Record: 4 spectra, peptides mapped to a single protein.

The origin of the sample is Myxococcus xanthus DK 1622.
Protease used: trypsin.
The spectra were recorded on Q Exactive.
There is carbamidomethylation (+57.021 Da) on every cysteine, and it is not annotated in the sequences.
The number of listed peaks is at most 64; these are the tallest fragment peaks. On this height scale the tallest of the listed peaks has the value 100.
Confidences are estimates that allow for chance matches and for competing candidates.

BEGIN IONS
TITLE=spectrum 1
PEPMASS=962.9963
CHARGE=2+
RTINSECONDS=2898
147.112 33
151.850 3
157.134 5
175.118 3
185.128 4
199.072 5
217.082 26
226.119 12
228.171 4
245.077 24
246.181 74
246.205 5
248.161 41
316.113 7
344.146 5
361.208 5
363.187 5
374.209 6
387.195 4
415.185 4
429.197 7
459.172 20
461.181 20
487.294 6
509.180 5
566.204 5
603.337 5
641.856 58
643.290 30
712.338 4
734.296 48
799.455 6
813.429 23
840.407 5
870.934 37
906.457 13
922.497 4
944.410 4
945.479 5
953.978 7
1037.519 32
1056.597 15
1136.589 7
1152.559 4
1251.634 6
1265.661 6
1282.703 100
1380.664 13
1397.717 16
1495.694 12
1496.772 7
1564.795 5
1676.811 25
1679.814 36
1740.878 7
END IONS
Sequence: LADEVDPETRPVLEDVK (99%)
What each peak is: {"y(1)": 147.112, "a(2)": 157.134, "b(2)": 185.128, "internal DE-CO": 217.082, "y(2)-H2O": 228.171, "internal DE": 245.077, "y(2)": 246.181, "internal ADE": 316.113, "internal DEV": 344.146, "y(3)": 361.208, "internal ETR": 387.195, "internal ADEV": 415.185, "b(4)": 429.197, "internal DEVD": 459.172, "y(5)": 603.337, "y(11)++": 641.856, "b(6)": 643.290, "y(7)": 799.455, "y(14)++": 813.429, "b(15)++": 840.407, "y(15)++": 870.934, "y(16)++": 906.457, "precursor-H2O++": 953.978, "y(9)": 1056.597, "y(11)-NH3": 1265.661, "y(11)": 1282.703, "y(12)": 1397.717, "y(13)": 1496.772, "b(14)": 1564.795, "b(15)": 1679.814, "y(15)": 1740.878}

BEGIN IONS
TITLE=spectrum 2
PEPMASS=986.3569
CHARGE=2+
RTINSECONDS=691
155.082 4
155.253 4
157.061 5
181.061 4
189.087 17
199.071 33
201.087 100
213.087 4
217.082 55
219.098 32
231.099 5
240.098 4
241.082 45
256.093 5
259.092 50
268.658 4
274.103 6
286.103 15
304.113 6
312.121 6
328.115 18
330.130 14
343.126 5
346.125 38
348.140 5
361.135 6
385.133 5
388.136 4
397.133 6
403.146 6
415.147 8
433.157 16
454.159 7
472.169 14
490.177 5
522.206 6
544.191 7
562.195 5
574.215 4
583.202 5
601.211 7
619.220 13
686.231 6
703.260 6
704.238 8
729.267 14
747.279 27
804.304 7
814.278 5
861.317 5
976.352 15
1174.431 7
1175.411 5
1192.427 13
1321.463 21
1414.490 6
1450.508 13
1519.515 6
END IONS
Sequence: SEGSEEQGGDSEEESSEEA (99%)
What each peak is: {"a(2)": 189.087, "b(2)-H2O": 199.071, "y(2)-H2O": 201.087, "b(2)": 217.082, "y(2)": 219.098, "internal EE-CO": 231.099, "internal EE-H2O": 241.082, "b(3)-H2O": 256.093, "internal EE": 259.092, "b(3)": 274.103, "internal ESS-H2O": 286.103, "internal ESS": 304.113, "internal SEE-H2O": 328.115, "y(3)-H2O": 330.130, "b(4)-H2O": 343.126, "internal SEE": 346.125, "y(3)": 348.140, "b(4)": 361.135, "internal EEE": 388.136, "internal EGSE": 403.146, "internal EESS": 433.157, "b(5)-H2O": 472.169, "b(5)": 490.177, "y(5)": 522.206, "b(6)-H2O": 601.211, "b(6)": 619.220, "b(7)-H2O": 729.267, "b(7)": 747.279, "b(8)": 804.304, "b(9)": 861.317, "b(10)": 976.352, "b(12)": 1192.427, "b(13)": 1321.463, "b(14)": 1450.508, "b(15)-H2O": 1519.515}

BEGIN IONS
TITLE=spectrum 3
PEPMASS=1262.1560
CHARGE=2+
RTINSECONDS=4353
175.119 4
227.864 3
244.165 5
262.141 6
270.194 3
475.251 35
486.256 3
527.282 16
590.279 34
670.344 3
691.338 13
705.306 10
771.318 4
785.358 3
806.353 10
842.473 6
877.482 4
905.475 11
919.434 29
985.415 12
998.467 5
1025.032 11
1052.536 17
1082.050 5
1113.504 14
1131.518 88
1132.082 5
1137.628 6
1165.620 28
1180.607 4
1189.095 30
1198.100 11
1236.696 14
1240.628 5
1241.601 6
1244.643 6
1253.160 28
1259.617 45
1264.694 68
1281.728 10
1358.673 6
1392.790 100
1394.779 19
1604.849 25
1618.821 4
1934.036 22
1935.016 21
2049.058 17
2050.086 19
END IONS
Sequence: LREYETIFLVKPDLTDDNVDK (99%)
What each peak is: {"y(2)": 262.141, "b(2)": 270.194, "y(4)": 475.251, "y(5)": 590.279, "b(5)": 691.338, "y(6)": 705.306, "y(7)": 806.353, "a(7)": 877.482, "b(7)": 905.475, "y(8)": 919.434, "b(17)++": 1025.032, "b(8)": 1052.536, "b(18)++": 1082.050, "y(10)-H2O": 1113.504, "y(10)": 1131.518, "a(9)": 1137.628, "b(9)": 1165.620, "b(20)-NH3++": 1180.607, "b(20)++": 1189.095, "a(10)": 1236.696, "y(11)-H2O": 1241.601, "precursor-H2O++": 1253.160, "y(11)": 1259.617, "b(10)": 1264.694, "y(12)": 1358.673, "b(11)": 1392.790, "b(13)": 1604.849, "y(14)": 1618.821, "b(16)": 1934.036, "b(17)": 2049.058}

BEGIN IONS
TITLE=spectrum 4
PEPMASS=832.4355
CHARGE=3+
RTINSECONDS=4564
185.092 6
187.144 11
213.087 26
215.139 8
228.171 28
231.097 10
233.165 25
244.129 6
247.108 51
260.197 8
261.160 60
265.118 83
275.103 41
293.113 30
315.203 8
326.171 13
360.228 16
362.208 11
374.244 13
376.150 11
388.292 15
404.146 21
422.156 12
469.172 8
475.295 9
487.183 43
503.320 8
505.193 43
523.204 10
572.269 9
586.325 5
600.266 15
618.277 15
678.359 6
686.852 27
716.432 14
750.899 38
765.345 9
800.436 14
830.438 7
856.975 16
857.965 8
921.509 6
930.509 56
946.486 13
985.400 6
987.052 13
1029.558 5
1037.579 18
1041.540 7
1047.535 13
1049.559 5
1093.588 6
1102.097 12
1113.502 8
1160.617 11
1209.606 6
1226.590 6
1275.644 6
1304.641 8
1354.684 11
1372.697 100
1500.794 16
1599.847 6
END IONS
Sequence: EYETIFLVKPDLTDDNVDKLK (99%)
What each peak is: {"internal PD-CO": 185.092, "internal TI-CO": 187.144, "internal PD": 213.087, "internal TI": 215.139, "internal VK": 228.171, "internal ET": 231.097, "internal IF-CO": 233.165, "internal DK": 244.129, "y(2)": 260.197, "internal IF": 261.160, "a(2)": 265.118, "b(2)-H2O": 275.103, "b(2)": 293.113, "internal PDL": 326.171, "internal FLV": 360.228, "internal TIF": 362.208, "internal IFL": 374.244, "y(3)": 388.292, "b(3)-H2O": 404.146, "b(3)": 422.156, "internal TIFL": 475.295, "y(4)": 503.320, "b(4)-H2O": 505.193, "b(4)": 523.204, "b(5)-H2O": 618.277, "y(12)++": 686.852, "y(6)": 716.432, "y(13)++": 750.899, "b(6)-H2O": 765.345, "y(14)++": 800.436, "y(15)++": 856.975, "y(16)-H2O++": 921.509, "y(16)++": 930.509, "y(8)": 946.486, "y(17)++": 987.052, "y(18)++": 1037.579, "y(9)": 1047.535, "y(19)-NH3++": 1093.588, "y(19)++": 1102.097, "y(10)": 1160.617, "y(11)": 1275.644, "y(12)-H2O": 1354.684, "y(12)": 1372.697, "y(13)": 1500.794, "y(14)": 1599.847}

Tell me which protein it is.
Small ribosomal subunit protein bS6 (rpsF, Q1D291).

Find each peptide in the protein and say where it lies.
LREYETIFLVKPDLTDDNVDK (10-30), EYETIFLVKPDLTDDNVDKLK (12-32), LADEVDPETRPVLEDVK (102-118), SEGSEEQGGDSEEESSEEA (140-158).

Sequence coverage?
59 of 158 amino acid residues (37%).